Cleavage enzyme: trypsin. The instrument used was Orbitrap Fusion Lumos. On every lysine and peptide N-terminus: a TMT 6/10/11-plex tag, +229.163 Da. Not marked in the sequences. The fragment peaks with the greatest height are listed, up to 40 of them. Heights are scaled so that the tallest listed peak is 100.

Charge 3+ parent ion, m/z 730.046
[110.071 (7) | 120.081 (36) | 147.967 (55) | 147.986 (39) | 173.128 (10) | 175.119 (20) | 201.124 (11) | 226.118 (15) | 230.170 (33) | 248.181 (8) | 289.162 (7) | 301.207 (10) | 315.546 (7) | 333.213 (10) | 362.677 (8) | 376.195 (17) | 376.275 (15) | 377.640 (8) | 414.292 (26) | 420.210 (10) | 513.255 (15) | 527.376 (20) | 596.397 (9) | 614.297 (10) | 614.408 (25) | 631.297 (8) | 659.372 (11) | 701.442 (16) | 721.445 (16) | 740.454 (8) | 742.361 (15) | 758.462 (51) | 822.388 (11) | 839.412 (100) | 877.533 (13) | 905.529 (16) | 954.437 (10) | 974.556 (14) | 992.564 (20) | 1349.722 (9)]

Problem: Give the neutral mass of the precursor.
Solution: 2187.116 Da, the result of (m/z minus 1.00728) times 3.

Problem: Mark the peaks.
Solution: 839.412 [y7], 758.462 [b6], 120.081 [immonium F], 230.170 [cleaved tag], 414.292 [b2], 614.408 [b4], 527.376 [b3], 992.564 [b8], 175.119 [y1], 376.195 [y3], 701.442 [b5], 905.529 [b7], 513.255 [y4], 226.118 [internal PQ], 742.361 [y6], 974.556 [b8-H2O], 877.533 [a7], 201.124 [internal LS], 822.388 [y7-NH3], 614.297 [y5], 301.207 [b1], 954.437 [y8], 173.128 [internal LS-CO], 420.210 [y7++], 596.397 [b4-H2O], 1349.722 [b11], 740.454 [b6-H2O], 362.677 [y6-H2O++], 110.071 [immonium H], 289.162 [y2]

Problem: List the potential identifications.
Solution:
- ALLSSGFSLEDPQTHSNR | 99%

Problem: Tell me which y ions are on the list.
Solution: y1, y2, y3, y4, y5, y6, y7 and y8.

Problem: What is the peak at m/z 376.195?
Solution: The peak at m/z 376.195 belongs to y3, i.e. the last 3 residues (SNR), charge 1+.

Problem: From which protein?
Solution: Solute carrier family 29 member 1 (Augustine blood group) (A0A8C0S8X9), residues 1015 to 1032; number of other genes with the same peptide: 4.

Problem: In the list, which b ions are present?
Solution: b1, b2, b3, b4, b5, b6, b7, b8 and b11.